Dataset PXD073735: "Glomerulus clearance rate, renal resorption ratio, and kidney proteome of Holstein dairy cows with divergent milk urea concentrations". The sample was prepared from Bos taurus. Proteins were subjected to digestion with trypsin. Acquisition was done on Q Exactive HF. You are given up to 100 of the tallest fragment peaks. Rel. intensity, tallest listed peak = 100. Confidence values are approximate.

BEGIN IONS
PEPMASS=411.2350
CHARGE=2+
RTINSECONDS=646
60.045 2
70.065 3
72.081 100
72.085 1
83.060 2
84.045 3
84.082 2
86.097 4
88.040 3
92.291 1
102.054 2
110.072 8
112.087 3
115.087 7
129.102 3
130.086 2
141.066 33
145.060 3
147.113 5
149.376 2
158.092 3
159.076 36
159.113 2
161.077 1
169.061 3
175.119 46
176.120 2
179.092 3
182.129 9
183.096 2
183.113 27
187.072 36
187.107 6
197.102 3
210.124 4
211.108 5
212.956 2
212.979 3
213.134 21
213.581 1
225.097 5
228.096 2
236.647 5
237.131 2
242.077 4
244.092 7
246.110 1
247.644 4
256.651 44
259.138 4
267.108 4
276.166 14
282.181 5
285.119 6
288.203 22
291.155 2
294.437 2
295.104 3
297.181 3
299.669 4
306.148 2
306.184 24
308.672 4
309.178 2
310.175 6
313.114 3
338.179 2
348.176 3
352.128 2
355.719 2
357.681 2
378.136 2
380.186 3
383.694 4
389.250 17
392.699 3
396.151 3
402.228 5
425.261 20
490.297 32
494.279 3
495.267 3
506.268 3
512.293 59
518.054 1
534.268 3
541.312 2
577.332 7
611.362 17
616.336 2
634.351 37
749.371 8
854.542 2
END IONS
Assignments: y1 = 175.119, y2 = 288.203, y3 = 425.261, y4 = 512.293, y4²⁺ = 256.651, y5 = 611.362, y5²⁺ = 306.184, y6²⁺ = 355.719, b2 = 211.108, b3 = 310.175, b5 = 534.268, y1-NH3 = 158.092, y4-H2O = 494.279, y4-NH3 = 495.267, y4-H2O²⁺ = 247.644, y5-H2O²⁺ = 297.181, a1 = 84.045, a2 = 183.113, a3 = 282.181, a5 = 506.268, precursor-H2O²⁺ = 402.228, internal VS-CO = 159.113, internal VS = 187.107, internal SH-CO = 197.102, internal SH = 225.097, imm S = 60.045, imm V = 72.081, imm L/I = 86.097, imm H = 110.072, imm R-NH3 = 112.087
Top candidate: [Gln->pyro-Glu]-QVVSHLR
Confidence: 0.99
Modifications: cyclisation to pyroglutamate on the N-terminus | Chemical formula: C36H60N12O10 | Monoisotopic mass: 820.4555 Da | Precursor mass error: -0.1 ppm | Bond coverage: 6 of 6 | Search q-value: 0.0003 | Order taken from the database: none
Another precursor seems to contribute: ADGSTITR, 2+, precursor 410.71. Ions: b2 = 187.072, b3 = 244.092, y2 = 276.166, y3 = 389.250, y4 = 490.297, y5 = 577.332, y6 = 634.351